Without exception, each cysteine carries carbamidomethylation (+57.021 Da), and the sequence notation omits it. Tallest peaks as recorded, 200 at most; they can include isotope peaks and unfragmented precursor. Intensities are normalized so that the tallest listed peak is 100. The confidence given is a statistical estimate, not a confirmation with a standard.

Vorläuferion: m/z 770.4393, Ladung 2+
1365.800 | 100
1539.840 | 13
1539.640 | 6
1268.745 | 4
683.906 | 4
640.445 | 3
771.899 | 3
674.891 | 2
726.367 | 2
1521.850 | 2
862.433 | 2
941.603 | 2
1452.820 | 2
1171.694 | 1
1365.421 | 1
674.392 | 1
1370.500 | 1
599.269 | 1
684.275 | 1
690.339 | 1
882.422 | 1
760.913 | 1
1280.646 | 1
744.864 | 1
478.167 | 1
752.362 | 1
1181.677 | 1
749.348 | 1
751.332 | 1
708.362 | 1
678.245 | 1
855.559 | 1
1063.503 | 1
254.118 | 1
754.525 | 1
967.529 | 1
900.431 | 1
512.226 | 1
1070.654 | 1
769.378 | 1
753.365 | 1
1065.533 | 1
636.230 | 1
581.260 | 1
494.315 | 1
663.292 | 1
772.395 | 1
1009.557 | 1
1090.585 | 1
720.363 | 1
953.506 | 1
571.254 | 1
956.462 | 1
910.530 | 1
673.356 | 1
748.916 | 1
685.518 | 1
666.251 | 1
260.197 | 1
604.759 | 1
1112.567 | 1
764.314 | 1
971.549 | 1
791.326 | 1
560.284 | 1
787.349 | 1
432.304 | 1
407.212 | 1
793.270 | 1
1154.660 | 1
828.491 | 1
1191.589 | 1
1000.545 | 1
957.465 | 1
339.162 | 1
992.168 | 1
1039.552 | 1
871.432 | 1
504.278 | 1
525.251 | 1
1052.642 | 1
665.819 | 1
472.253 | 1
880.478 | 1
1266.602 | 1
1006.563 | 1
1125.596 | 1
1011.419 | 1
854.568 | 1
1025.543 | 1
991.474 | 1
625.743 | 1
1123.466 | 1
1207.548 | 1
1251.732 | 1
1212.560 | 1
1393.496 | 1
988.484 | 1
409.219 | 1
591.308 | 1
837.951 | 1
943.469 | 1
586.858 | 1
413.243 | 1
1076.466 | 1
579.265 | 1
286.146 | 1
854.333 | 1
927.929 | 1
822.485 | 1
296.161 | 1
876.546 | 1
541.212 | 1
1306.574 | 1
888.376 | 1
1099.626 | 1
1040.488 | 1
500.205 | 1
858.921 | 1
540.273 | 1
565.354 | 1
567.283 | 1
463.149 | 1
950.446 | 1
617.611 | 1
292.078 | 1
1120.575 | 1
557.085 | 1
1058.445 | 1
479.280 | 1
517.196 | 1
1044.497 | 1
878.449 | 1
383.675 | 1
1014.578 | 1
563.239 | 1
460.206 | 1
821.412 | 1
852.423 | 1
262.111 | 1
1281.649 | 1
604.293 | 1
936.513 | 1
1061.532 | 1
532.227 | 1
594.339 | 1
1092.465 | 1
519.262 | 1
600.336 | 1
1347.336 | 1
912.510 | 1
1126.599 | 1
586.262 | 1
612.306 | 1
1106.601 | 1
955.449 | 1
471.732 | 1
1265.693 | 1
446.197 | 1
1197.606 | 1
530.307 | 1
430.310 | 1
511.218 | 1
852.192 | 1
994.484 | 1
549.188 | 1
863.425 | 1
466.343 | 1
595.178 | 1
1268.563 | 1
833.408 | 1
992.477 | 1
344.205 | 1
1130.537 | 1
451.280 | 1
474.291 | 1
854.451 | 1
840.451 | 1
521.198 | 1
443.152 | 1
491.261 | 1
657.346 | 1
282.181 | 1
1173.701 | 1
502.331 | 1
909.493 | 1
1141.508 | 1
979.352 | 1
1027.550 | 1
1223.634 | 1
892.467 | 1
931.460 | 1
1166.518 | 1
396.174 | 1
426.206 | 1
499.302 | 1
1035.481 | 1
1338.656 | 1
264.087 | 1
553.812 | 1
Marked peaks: 260.197 y2 +LK, 640.445 y6, 854.568 y8 +TI, 941.603 y9 +S, 1070.654 y10 +E, 1171.694 y11 +T, 1268.745 y12 +P, 1365.800 y13 +P, 1452.820 y14 +S, 599.269 b6, 787.349 b8 +ST, 900.431 b9 +I, 1052.642 y10-H2O, 1154.660 y11-NH3, 1251.732 y12-NH3, 674.392 y13-H2O++, 674.891 y13-NH3++, 581.260 b6-H2O, 882.422 b9-H2O, 282.181 int PLA, 296.161 int PPT
Suggested sequence: SSPPTESTIPLAVLK
Reliability: 90%
PTMs: none | Molecular formula: C69H118N16O23 | Precursor mass error: +5.5 ppm | Matched intensity: 58% | Bonds covered: 10 of 14 | Order not shown by the fragments: P10-V13, L14-K15

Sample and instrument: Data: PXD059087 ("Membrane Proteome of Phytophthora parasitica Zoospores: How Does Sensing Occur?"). The sample analysed here came from Phytophthora nicotianae. The sample: material: zoospore flagella membrane fraction; time: zoospore stage; medium: V8 liquid medium, then 2% water agar for 7 days, zoospores released in water; extract: membrane-enriched (Mem-PER), SDS-PAGE gel band in-gel tryptic digest. Digested with trypsin. Spectrometer: timsTOF Pro.